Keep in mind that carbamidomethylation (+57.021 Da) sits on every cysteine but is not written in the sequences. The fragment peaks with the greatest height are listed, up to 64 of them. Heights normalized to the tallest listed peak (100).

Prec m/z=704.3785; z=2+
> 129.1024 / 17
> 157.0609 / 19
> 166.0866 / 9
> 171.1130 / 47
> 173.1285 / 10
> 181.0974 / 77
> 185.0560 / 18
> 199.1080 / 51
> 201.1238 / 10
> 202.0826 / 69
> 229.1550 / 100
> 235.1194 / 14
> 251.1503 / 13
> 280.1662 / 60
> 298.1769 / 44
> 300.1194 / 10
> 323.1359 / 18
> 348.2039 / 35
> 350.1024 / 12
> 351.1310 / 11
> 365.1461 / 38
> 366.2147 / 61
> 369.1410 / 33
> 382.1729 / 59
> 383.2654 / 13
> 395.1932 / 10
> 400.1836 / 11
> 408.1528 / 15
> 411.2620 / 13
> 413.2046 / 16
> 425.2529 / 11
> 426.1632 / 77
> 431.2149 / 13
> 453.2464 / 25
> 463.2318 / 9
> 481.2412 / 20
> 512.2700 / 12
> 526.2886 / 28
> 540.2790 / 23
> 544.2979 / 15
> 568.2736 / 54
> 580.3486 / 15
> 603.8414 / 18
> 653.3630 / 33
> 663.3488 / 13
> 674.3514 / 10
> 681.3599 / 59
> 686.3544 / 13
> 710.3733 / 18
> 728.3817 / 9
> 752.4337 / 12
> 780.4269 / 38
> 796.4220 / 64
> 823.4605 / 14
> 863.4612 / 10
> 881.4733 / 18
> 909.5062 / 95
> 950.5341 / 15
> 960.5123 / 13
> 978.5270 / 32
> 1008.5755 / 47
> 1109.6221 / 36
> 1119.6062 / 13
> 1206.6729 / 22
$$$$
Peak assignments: 229.1550 y2+ +PL | 366.2147 y3+ +H | 580.3486 y5+ +TL | 796.4220 y7+ +DT | 909.5062 y8+ +I | 1008.5755 y9+ +V | 1109.6221 y10+ +T | 1206.6729 y11+ +P | 603.8414 y11++ | 202.0826 b2+ +SN | 400.1836 b4+ +PT | 348.2039 y3-H2O+ | 185.0560 b2-NH3+ | 382.1729 b4-H2O+ | 481.2412 b5-H2O+ | 280.1662 int PTV-H2O | 298.1769 int PTV | 411.2620 int PTVI | 431.2149 int IDTT | 453.2464 int TTLH | 526.2886 int PTVID
Candidate peptides:
- SNPTVIDTTLHPL: secure
Elemental formula: C62H102N16O21
Theoretical neutral mass: 1406.7405 Da
Error: +1.4 ppm
Share of listed intensity explained: 47%
Cleavages seen: 8 of 12
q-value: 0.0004
Measured neutral mass: 1406.742 Da

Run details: Species of origin: Caenorhabditis elegans. Recorded for this sample: strain: syp-4::ha(ie29); gfp::cosa-1(meIs8); genotype: HA-tagged SYP-4, GFP-tagged COSA-1; material: meiotic nuclei from germline; time: young adult (48 hours after L1); medium: peptone-enriched nematode growth medium with E. coli OP50; treatment: bait: anti-HA antibody (SYP-4::HA); extract: anti-HA immunoprecipitation, in-gel digestion. The digestion used chymotrypsin.